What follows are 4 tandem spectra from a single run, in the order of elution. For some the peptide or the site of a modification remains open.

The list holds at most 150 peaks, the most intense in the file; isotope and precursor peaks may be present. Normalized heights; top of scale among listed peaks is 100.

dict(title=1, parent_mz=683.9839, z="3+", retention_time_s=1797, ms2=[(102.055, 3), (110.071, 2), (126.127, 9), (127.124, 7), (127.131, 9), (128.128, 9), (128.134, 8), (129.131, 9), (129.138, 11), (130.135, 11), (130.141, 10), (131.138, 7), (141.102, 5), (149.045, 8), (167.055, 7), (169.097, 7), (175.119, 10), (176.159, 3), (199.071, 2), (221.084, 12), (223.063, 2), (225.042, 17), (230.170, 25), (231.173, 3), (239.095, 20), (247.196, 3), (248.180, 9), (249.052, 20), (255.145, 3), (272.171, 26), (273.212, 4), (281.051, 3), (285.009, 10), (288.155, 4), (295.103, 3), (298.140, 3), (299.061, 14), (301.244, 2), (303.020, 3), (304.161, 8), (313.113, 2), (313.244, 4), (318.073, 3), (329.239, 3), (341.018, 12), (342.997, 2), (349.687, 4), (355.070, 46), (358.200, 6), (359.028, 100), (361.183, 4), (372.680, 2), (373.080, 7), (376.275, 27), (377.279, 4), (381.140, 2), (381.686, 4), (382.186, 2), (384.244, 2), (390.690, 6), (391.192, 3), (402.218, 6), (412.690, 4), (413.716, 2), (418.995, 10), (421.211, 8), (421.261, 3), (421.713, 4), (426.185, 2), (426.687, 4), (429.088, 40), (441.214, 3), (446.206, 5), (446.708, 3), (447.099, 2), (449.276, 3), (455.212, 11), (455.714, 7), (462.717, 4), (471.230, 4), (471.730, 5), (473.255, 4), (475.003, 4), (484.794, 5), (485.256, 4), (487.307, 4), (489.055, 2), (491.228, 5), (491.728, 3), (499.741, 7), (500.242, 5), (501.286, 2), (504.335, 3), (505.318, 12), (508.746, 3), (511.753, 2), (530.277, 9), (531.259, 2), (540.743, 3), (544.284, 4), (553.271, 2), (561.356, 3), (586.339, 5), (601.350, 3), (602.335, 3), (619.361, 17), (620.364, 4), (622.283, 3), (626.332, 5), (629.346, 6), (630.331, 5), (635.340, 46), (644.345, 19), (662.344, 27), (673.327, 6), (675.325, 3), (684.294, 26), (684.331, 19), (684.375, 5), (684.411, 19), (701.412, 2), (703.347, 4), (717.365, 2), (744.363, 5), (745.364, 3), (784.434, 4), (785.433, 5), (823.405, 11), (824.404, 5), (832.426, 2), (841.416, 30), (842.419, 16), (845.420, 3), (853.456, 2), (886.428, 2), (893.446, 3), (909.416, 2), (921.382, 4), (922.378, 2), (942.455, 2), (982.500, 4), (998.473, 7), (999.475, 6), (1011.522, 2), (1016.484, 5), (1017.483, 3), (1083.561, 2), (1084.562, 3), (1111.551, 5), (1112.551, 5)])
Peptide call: [TMT6plex]-GDQVS[Phospho]QN[Deamidated]GLPAEQGSPR
Match probability: 0.85
Modifications: a TMT 6/10/11-plex tag on the N-terminus, phosphorylation on S5 and deamidation on N7
Calculated mass: 2048.9367 Da
Taxon: Mus musculus
Explained peaks: 175.12 -> y1; 272.17 -> y2; 544.28 -> y5; 673.33 -> y6; 744.36 -> y7; 841.42 -> y8; 421.21 -> y8++; 1011.52 -> y10; 402.22 -> b2; 530.28 -> b3; 629.35 -> b4; 255.15 -> y2-NH3; 823.41 -> y8-H2O; 998.47 -> b8-H3PO4; 1111.55 -> b9-H3PO4; 601.35 -> a4; 102.06 -> immonium E; 230.17 -> whole tag; 126.13 -> reporter ion; 127.12 -> reporter ion; 127.13 -> reporter ion; 128.13 -> reporter ion; 128.13 -> reporter ion; 129.13 -> reporter ion; 129.14 -> reporter ion; 130.14 -> reporter ion; 130.14 -> reporter ion; 131.14 -> reporter ion; 231.17 -> whole tag iso1; 421.71 -> y8++ iso1; 745.36 -> y7 iso1; 824.40 -> y8-H2O iso1; 842.42 -> y8 iso1; 999.48 -> b8-H3PO4 iso1; 1112.55 -> b9-H3PO4 iso1

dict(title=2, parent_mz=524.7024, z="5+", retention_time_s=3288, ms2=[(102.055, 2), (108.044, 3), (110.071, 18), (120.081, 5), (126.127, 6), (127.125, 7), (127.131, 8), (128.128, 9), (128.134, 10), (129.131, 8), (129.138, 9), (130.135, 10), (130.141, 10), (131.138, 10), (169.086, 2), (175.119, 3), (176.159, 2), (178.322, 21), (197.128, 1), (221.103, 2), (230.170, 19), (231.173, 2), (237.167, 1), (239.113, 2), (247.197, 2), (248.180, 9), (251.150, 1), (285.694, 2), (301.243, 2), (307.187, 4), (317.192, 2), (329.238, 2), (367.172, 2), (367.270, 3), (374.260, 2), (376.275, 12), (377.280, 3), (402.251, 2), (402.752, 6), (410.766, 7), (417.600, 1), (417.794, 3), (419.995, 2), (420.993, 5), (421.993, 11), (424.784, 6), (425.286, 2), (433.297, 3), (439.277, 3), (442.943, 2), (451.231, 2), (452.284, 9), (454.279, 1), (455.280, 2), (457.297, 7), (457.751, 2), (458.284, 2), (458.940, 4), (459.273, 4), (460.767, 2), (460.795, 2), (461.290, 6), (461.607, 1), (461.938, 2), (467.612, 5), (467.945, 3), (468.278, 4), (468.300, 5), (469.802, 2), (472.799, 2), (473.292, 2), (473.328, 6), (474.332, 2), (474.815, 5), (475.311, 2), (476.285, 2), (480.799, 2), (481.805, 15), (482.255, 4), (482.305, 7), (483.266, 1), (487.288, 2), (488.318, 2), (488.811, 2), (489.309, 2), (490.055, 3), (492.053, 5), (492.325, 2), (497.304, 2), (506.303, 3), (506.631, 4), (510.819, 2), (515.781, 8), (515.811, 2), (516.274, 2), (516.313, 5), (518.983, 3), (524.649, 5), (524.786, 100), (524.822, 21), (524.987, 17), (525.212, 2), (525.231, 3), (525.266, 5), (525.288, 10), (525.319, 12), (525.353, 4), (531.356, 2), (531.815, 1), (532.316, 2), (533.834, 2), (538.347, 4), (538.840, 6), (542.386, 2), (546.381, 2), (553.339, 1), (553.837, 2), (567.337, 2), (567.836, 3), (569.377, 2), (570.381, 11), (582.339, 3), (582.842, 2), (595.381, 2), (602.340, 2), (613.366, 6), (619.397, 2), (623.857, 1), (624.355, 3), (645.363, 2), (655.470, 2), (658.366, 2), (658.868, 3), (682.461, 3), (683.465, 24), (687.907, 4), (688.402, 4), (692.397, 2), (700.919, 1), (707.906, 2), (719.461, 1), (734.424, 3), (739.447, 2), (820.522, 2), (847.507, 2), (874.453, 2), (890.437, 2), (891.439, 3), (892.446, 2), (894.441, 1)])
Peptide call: [TMT6plex]-VQLLHS[Phospho]QNTSLINQK[TMT6plex]K[TMT6plex] via the M+1 peak
Match probability: 0.30
Could also be: [TMT6plex]-VQLLHSQN[Deamidated]T[Phospho]SLINQK[TMT6plex]K[TMT6plex], probability 0.10; [TMT6plex]-VQLLHSQNTS[Phospho]LINQK[TMT6plex]K[TMT6plex] via the M+1 peak, probability 0.10; [TMT6plex]-VQLLHSQNT[Phospho]SLIN[Deamidated]QK[TMT6plex]K[TMT6plex], probability 0.10
Explained peaks (best match): 376.28 -> y1; 367.27 -> y2++; 488.32 -> y4++; 329.24 -> b1; 457.30 -> b2; 570.38 -> b3; 683.47 -> b4; 820.52 -> b5; 410.77 -> b5++; 402.25 -> b5-NH3++; 301.24 -> a1; 542.39 -> a3; 655.47 -> a4; 110.07 -> immonium H; 230.17 -> whole tag; 126.13 -> reporter ion; 127.13 -> reporter ion; 127.13 -> reporter ion; 128.13 -> reporter ion; 128.13 -> reporter ion; 129.13 -> reporter ion; 129.14 -> reporter ion; 130.14 -> reporter ion; 130.14 -> reporter ion; 131.14 -> reporter ion; 231.17 -> whole tag iso1; 377.28 -> y1 iso1; 402.75 -> b5-NH3++ iso1

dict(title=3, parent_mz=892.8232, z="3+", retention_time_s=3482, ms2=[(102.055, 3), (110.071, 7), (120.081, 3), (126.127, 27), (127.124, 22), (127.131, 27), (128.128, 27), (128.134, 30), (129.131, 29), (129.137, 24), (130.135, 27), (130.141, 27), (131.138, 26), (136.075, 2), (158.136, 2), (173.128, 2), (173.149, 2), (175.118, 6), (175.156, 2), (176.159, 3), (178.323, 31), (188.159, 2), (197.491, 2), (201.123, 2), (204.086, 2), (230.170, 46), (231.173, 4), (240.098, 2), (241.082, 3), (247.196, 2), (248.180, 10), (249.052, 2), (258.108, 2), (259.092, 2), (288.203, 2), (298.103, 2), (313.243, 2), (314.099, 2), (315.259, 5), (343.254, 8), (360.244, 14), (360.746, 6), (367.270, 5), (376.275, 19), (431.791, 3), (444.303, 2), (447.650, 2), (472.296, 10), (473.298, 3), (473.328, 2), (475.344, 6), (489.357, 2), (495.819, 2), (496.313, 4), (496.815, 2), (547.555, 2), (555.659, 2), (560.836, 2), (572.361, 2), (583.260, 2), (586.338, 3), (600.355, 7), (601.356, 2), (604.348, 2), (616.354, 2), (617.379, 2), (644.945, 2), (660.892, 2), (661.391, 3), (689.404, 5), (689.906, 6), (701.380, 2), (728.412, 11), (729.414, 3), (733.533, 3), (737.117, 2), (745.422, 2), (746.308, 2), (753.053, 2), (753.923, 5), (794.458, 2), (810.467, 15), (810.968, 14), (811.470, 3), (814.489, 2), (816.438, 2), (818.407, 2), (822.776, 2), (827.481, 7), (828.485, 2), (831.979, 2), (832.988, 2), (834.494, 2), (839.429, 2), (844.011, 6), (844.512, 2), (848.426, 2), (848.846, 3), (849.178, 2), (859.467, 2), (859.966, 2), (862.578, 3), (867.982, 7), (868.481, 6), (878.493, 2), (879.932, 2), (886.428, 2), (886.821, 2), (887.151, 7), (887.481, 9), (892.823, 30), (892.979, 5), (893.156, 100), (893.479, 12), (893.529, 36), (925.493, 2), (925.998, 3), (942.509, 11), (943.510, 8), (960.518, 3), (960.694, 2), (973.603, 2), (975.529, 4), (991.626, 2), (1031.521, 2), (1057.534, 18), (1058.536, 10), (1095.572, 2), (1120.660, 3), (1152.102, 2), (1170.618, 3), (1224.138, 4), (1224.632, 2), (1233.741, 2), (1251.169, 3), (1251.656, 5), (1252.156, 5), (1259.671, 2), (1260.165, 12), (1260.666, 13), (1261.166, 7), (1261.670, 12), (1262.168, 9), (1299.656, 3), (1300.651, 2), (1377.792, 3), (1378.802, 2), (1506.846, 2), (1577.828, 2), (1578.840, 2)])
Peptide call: [TMT6plex]-LEQQVDDLEGSLEQ[Deamidated]EK[TMT6plex]K[TMT6plex]
Match probability: 0.99
Modifications: a TMT 6/10/11-plex tag on the N-terminus, deamidation on Q14, a TMT 6/10/11-plex tag on K16 and a TMT 6/10/11-plex tag on K17
Calculated mass: 2675.4474 Da
Explained peaks: 376.28 -> y1; 733.53 -> y2; 367.27 -> y2++; 862.58 -> y3; 431.79 -> y3++; 991.63 -> y4; 496.31 -> y4++; 1120.66 -> y5; 560.84 -> y5++; 1233.74 -> y6; 617.38 -> y6++; 660.89 -> y7++; 1377.79 -> y8; 689.40 -> y8++; 1506.85 -> y9; 753.92 -> y9++; 810.47 -> y10++; 867.98 -> y11++; 925.49 -> y12++; 343.25 -> b1; 472.30 -> b2; 600.36 -> b3; 728.41 -> b4; 827.48 -> b5; 942.51 -> b6; 1057.53 -> b7; 1170.62 -> b8; 1299.66 -> b9; 973.60 -> y4-H2O; 859.47 -> y11-NH3++; 315.26 -> a1; 444.30 -> a2; 572.36 -> a3; 886.82 -> prec-H2O+++; 887.15 -> prec-NH3+++; 892.82 -> prec+++; 173.13 -> int. SL-CO; 201.12 -> int. SL; 240.10 -> int. EQ-H2O; 241.08 -> int. EQ[Deamidated]-H2O; 258.11 -> int. EQ; 259.09 -> int. EQ[Deamidated]; 616.35 -> int. Q[Deamidated]EK[TMT6plex]; 102.06 -> immonium E; 230.17 -> whole tag; 126.13 -> reporter ion; 127.12 -> reporter ion; 127.13 -> reporter ion; 128.13 -> reporter ion; 128.13 -> reporter ion; 129.13 -> reporter ion; 129.14 -> reporter ion; 130.14 -> reporter ion; 130.14 -> reporter ion; 131.14 -> reporter ion; 231.17 -> whole tag iso1; 473.30 -> b2 iso1; 496.82 -> y4++ iso1; 601.36 -> b3 iso1; 661.39 -> y7++ iso1; 689.91 -> y8++ iso1; 729.41 -> b4 iso1; 810.97 -> y10++ iso1; 811.47 -> y10++ iso2; 828.49 -> b5 iso1; 859.97 -> y11-NH3++ iso1; 868.48 -> y11++ iso1; 887.48 -> prec-NH3+++ iso1; 926.00 -> y12++ iso1; 943.51 -> b6 iso1; 1058.54 -> b7 iso1; 1300.65 -> b9 iso1; 1378.80 -> y8 iso1

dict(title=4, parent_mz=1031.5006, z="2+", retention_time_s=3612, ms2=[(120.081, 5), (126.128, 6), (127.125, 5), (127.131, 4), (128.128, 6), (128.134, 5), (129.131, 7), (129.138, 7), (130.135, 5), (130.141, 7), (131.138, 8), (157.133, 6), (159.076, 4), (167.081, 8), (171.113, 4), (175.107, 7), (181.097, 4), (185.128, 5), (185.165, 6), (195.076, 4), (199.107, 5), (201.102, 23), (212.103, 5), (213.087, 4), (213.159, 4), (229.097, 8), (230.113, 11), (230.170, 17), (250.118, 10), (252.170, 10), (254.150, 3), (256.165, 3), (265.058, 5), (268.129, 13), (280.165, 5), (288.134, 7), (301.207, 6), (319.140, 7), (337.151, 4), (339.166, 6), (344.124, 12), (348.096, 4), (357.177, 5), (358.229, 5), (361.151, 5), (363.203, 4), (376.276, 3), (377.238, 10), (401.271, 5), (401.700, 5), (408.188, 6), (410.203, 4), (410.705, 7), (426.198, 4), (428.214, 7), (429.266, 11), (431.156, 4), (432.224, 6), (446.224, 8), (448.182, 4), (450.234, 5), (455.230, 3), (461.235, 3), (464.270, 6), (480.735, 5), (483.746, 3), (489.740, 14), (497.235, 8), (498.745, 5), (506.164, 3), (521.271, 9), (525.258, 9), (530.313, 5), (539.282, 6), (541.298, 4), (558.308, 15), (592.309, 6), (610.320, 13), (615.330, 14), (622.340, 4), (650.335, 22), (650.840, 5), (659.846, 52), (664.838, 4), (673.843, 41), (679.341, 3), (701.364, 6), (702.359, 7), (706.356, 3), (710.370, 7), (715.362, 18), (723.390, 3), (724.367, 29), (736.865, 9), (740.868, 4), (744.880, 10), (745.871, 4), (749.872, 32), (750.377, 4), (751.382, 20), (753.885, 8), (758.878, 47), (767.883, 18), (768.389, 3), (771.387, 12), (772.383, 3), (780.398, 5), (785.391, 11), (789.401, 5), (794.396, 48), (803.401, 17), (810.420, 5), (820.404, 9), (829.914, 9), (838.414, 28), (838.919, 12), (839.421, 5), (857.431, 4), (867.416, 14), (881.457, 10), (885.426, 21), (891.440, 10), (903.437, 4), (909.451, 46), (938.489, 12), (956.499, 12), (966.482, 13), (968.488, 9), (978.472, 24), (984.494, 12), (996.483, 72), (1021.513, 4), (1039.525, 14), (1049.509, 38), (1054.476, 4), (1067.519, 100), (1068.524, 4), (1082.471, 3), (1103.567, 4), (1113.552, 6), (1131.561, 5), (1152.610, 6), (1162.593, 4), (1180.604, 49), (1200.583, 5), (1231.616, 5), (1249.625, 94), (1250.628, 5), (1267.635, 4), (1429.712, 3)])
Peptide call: [TMT6plex]-FSGETSASALS[Phospho]PTSAAIVG
Match probability: 0.98
Modifications: a TMT 6/10/11-plex tag on the N-terminus and phosphorylation on S11
Calculated mass: 2060.9870 Da
Taxon: Mus musculus
Explained peaks: 175.11 -> y2; 377.24 -> b1; 464.27 -> b2; 650.34 -> b4; 751.38 -> b5; 838.41 -> b6; 909.45 -> b7; 996.48 -> b8; 1067.52 -> b9; 1180.60 -> b10; 820.40 -> b6-H2O; 891.44 -> b7-H2O; 978.47 -> b8-H2O; 1049.51 -> b9-H2O; 1162.59 -> b10-H2O; 1249.63 -> b11-H3PO4; 622.34 -> a4; 723.39 -> a5; 810.42 -> a6; 881.46 -> a7; 968.49 -> a8; 1039.53 -> a9; 1152.61 -> a10; 212.10 -> int. ASA-H2O; 230.11 -> int. ASA; 256.17 -> int. AAI; 357.18 -> int. PTSA; 428.21 -> int. PTSAA; 541.30 -> int. PTSAAI; 120.08 -> immonium F; 230.17 -> whole tag; 126.13 -> reporter ion; 127.13 -> reporter ion; 127.13 -> reporter ion; 128.13 -> reporter ion; 128.13 -> reporter ion; 129.13 -> reporter ion; 129.14 -> reporter ion; 130.14 -> reporter ion; 130.14 -> reporter ion; 131.14 -> reporter ion; 839.42 -> b6 iso1; 1068.52 -> b9 iso1; 1250.63 -> b11-H3PO4 iso1

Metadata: Origin (species): Mus musculus. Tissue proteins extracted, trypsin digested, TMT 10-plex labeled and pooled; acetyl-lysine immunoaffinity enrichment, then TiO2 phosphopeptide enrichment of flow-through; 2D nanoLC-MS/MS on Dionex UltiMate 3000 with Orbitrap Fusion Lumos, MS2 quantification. Protein cleavage by trypsin. Mass spectrometer used: Orbitrap Fusion Lumos.